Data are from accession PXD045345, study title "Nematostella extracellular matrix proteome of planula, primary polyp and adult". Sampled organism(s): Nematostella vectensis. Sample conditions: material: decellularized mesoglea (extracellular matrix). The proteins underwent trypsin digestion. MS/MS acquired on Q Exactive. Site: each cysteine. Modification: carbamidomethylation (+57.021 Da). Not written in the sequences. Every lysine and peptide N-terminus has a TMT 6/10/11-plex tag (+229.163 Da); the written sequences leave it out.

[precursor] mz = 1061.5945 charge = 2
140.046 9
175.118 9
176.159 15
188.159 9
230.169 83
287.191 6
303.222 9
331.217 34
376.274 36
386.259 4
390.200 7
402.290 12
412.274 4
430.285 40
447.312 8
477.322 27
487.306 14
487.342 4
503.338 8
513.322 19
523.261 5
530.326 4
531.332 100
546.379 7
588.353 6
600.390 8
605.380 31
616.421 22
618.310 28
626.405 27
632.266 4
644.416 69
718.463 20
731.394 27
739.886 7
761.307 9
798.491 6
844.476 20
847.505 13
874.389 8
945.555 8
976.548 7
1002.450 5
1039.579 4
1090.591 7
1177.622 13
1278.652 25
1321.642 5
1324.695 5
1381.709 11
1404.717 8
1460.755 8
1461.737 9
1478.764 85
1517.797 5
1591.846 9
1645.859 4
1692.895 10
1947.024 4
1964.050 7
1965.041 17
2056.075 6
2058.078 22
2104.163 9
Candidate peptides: {"TVTLPGFSNEEIQTK": "secure"}
PTMs: only the fixed ones
Formula: C89[13C]8H158N20[15N]2O30
Precursor error: +1.0 ppm
Explained intensity: 71%
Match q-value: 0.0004
Protein match: HMG box domain-containing protein (NEMVEDRAFT_v1g247202, A7SSV1)
Species: Nematostella vectensis
Neutral mass: 2121.174 Da
Fragment annotation:
mz,ion
376.274,y1+
477.322,y2+
605.380,y3+
718.463,y4+
847.505,y5+
976.548,y6+
1090.591,y7+
1177.622,y8+
1324.695,y9+
1381.709,y10+
1478.764,y11+
739.886,y11++
1591.846,y12+
1692.895,y13+
331.217,b1+
430.285,b2+
531.332,b3+
644.416,b4+
798.491,b6+
945.555,b7+
1404.717,b11+
1517.797,b12+
1645.859,b13+
588.353,y3-NH3+
1460.755,y11-H2O+
1461.737,y11-NH3+
412.274,b2-H2O+
513.322,b3-H2O+
626.405,b4-H2O+
303.222,a1+
402.290,a2+
503.338,a3+
616.421,a4+
632.266,int. PGFSNE
230.169,tag ion